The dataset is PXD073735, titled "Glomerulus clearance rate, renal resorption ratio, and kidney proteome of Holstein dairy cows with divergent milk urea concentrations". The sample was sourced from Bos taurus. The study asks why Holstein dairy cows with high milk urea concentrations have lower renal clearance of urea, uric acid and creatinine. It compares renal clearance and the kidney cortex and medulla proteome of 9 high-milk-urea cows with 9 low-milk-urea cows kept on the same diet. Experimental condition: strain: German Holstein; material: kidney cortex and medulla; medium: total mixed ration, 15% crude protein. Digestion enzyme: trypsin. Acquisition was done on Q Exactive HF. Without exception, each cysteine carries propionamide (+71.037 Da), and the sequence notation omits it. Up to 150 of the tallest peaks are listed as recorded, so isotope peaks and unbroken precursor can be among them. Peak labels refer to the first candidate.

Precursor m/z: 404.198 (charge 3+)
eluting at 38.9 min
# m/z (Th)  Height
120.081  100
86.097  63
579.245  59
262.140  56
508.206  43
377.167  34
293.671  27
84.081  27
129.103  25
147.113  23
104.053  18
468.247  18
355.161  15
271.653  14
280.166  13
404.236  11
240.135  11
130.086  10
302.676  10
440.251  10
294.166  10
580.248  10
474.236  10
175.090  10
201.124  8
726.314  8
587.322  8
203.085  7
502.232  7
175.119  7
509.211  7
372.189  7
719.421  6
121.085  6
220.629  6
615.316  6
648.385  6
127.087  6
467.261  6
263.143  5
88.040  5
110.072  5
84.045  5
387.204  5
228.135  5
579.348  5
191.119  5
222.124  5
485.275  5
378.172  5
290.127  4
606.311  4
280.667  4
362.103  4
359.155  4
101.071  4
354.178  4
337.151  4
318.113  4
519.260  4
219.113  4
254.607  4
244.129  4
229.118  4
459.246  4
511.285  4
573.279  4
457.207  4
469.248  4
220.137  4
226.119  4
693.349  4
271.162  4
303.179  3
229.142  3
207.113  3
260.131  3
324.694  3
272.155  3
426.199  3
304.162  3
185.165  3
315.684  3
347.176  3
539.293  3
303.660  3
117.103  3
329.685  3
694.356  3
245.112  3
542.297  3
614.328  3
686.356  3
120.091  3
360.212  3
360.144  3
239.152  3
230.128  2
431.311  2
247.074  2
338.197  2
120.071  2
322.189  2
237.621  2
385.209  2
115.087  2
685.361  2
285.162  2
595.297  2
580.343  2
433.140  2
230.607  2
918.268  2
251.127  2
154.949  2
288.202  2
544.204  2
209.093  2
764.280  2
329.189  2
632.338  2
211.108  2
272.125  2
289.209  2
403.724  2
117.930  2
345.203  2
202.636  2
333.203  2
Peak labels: immonium Q-NH3 at 84.045, immonium K-NH3 at 84.081, immonium L/I at 86.097, immonium D at 88.040, a1 at 101.071, immonium M at 104.053, b2-H2O^2 at 120.081, y1-H2O at 129.103, y1-NH3 at 130.086, y1 at 147.113, internal AM-CO at 175.090, internal FA-CO at 191.119, internal DI-CO at 201.124, internal AM at 203.085, internal FA at 219.113, internal DI at 229.118, b2-H2O at 239.152, b2-NH3 at 240.135, y2-H2O at 244.129, y2-NH3 at 245.112, internal MD at 247.074, y4^2 at 254.607, y2 at 262.140, y2+i at 263.143, y5^2 at 290.127, internal AMD at 318.113, b3-H2O at 354.178, b3-NH3 at 355.161, y3-H2O at 359.155, y3-NH3 at 360.144, internal MDD at 362.103, b3 at 372.189, y3 at 377.167, y3+i at 378.172, internal AMDD at 433.140, b4-H2O at 467.261, b4-NH3 at 468.247, b4-NH3+i at 469.248, b4 at 485.275, y4 at 508.206, y4+i at 509.211, y5 at 579.245, y5+i at 580.248, b5-H2O at 614.328, b5-NH3 at 615.316, b5 at 632.338, b6-H2O at 685.361, b6-NH3 at 686.356, y6 at 726.314
Suggested sequence: QKDIFAMDDK
Posterior probability: 99%
Modifications: none
Share of listed intensity explained: 66%
Cleavages seen: 7 of 9
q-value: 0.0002
Measured neutral mass: 1209.572 Da
Stretches of unproven order: Q1-D3